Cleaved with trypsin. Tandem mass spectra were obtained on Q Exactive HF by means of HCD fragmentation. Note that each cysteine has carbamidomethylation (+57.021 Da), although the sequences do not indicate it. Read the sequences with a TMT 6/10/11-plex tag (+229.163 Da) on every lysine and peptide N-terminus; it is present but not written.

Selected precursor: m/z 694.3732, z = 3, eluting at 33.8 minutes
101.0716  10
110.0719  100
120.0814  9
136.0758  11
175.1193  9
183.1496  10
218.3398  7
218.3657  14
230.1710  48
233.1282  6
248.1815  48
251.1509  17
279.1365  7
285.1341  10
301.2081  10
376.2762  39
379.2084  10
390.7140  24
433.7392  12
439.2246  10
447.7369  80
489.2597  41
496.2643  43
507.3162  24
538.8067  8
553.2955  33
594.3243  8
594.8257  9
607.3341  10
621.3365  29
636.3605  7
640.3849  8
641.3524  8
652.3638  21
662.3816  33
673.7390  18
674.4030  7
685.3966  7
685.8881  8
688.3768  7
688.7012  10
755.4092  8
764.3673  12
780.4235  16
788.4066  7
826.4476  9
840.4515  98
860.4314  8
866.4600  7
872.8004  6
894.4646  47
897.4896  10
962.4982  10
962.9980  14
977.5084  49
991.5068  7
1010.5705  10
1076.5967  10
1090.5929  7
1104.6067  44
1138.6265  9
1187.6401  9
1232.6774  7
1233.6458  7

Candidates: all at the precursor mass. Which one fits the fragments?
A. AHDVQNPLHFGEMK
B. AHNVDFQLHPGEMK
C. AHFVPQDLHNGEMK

Choose A, AHDVQNPLHFGEMK.

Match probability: 99%
Explained peaks: imm. Q = 101.0716, imm. H = 110.0719, imm. F = 120.0814, whole tag = 230.1710, int LH = 251.1509, int HF = 285.1341, b1 = 301.2081, y1 = 376.2762, b5²⁺ = 390.7140, b6-NH3²⁺ = 439.2246, b6²⁺ = 447.7369, y6²⁺ = 489.2597, b7²⁺ = 496.2643, y2 = 507.3162, b3 = 553.2955, y8²⁺ = 594.3243, y8²⁺ M+1 = 594.8257, b9²⁺ = 621.3365, y3 = 636.3605, b4 = 652.3638, precursor-H2O³⁺ = 688.3768, precursor-NH3³⁺ = 688.7012, b5 = 780.4235, y5 = 840.4515, b6 = 894.4646, y6 = 977.5084, b7 = 991.5068, y7 = 1090.5929, b8 = 1104.6067, y8 = 1187.6401